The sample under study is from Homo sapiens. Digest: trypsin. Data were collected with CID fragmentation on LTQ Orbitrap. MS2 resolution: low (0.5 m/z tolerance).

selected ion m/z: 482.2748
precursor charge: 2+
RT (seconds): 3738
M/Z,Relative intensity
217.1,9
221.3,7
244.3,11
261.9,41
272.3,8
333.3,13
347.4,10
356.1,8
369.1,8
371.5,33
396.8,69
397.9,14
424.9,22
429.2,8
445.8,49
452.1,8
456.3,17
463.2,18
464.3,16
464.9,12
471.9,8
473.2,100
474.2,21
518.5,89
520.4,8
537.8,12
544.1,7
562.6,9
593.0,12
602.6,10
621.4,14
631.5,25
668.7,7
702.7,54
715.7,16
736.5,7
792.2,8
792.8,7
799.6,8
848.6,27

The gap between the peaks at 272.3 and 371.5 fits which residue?
Taking the difference yields 99.2, in agreement with valine (V), residue mass 99.1.

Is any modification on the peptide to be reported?
Negative.

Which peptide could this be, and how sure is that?
FNALFVRP
Probability correct: 0.99

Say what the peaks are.
272.3 y2 +RP
371.5 y3 +V
518.5 y4 +F
631.5 y5 +L
702.7 y6 +A
333.3 b3 +FNA
848.6 b7
424.9 b7²⁺
799.6 y7-NH3
244.3 b2-H2O
473.2 prec-H2O²⁺